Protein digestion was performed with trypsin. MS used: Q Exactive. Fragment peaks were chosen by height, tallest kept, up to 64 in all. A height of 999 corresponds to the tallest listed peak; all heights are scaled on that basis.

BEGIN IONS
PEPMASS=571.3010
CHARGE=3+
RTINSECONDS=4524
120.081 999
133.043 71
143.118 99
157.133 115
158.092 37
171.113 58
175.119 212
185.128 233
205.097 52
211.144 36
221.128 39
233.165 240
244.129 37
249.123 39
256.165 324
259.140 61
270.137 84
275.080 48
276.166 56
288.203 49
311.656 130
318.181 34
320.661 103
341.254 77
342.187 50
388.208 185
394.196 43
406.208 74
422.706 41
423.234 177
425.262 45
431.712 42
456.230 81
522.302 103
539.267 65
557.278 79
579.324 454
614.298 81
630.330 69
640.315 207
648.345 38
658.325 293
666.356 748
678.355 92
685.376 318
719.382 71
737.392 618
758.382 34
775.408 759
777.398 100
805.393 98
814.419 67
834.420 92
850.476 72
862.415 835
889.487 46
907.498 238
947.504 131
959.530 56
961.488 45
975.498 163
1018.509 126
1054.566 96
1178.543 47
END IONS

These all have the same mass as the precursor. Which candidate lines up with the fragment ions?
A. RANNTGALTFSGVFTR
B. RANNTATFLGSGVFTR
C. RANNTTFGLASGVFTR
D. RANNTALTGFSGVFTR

Answer C: RANNTTFGLASGVFTR.

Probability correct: 0.99
Assigned peaks:
- 120.081: imm. F
- 143.118: int(GL-CO)
- 157.133: int(LA-CO)
- 158.092: y1-NH3
- 171.113: int(GL)
- 175.119: y1
- 185.128: int(LA)
- 205.097: int(FG)
- 221.128: int(TF-CO)
- 244.129: int(SGV)
- 249.123: int(TF)
- 259.140: y2-NH3
- 270.137: b5-H2O²⁺
- 276.166: y2
- 320.661: b6-H2O²⁺
- 342.187: b3
- 394.196: b7-H2O²⁺
- 406.208: y3-NH3
- 422.706: b8-H2O²⁺
- 423.234: y3
- 431.712: b8²⁺
- 456.230: b4
- 522.302: y4
- 539.267: b5-H2O
- 557.278: b5
- 579.324: y5
- 630.330: a6
- 640.315: b6-H2O
- 648.345: y6-H2O
- 658.325: b6
- 666.356: y6
- 719.382: y7-H2O
- 737.392: y7
- 777.398: a7
- 805.393: b7
- 834.420: a8
- 850.476: y8
- 862.415: b8
- 889.487: y9-H2O
- 907.498: y9
- 947.504: a9
- 975.498: b9
- 1054.566: y10
Likely interfering peptide: FIGGC[Carbamidomethyl]C[Carbamidomethyl]GFEPYHIR, charge 3, m/z 571.59; its peaks: y2 288.203, b3 318.181, y3 425.262, y5 685.376, y6 814.419, y7 961.488, y8 1018.509, y9 1178.543